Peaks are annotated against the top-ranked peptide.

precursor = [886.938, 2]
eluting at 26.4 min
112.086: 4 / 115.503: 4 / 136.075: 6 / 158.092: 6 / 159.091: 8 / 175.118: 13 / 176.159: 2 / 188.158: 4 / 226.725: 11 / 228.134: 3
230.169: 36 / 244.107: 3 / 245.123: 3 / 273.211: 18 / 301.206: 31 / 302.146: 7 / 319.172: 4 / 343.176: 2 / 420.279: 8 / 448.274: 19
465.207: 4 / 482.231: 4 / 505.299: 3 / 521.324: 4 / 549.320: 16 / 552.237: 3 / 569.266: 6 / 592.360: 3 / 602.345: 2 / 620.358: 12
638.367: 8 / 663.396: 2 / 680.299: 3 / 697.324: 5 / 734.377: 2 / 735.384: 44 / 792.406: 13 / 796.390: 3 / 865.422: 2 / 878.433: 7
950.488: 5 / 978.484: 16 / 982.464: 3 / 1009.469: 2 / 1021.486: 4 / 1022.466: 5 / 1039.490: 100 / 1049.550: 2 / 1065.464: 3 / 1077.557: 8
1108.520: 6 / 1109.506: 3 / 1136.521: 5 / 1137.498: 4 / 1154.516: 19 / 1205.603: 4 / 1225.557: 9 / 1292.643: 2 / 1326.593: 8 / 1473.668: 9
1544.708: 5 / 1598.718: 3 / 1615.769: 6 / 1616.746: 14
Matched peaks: [(112.086, "imm(R-NH3)"), (136.075, "imm(Y)"), (158.092, "y1-NH3"), (159.091, "imm(W)"), (175.118, "y1"), (228.134, "int VQ"), (230.169, "intact tag"), (244.107, "int GW"), (245.123, "y2-NH3"), (273.211, "a1"), (301.206, "b1"), (302.146, "y3-NH3"), (319.172, "y3"), (343.176, "int GWV"), (420.279, "a2"), (448.274, "b2"), (465.207, "y4-NH3"), (482.231, "y4"), (521.324, "a3"), (549.320, "b3"), (552.237, "y5-NH3"), (569.266, "y5"), (592.360, "a4"), (602.345, "b4-H2O"), (620.358, "b4"), (680.299, "y6-NH3"), (697.324, "y6"), (796.390, "y7"), (878.433, "p-NH3++"), (982.464, "y8"), (1021.486, "y9-H2O"), (1022.466, "y9-NH3"), (1039.490, "y9")]
Proposed peptide: (tmt)-AFTANGWVQSYGSR
Estimated probability: 90%
Elemental formula: C77[13C]4H118N21[15N]O23 | Calculated mass: 1771.8845 Da | Share of listed intensity explained: 61% | Bond coverage: 12 of 13 | Order not fixed by the main ion series: G12-S13

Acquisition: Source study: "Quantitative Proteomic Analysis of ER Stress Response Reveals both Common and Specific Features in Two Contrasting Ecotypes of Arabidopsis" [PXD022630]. Origin (species): Arabidopsis thaliana. Whole 9-day-old seedlings treated 12 h with 5 µg/mL tunicamycin or untreated; urea lysis, TCA precipitation, trypsin digestion, TMT labelling, high-pH reverse-phase fractionation, nanoLC-MS/MS on Q Exactive Plus. Proteolysis: trypsin. These are HCD spectra.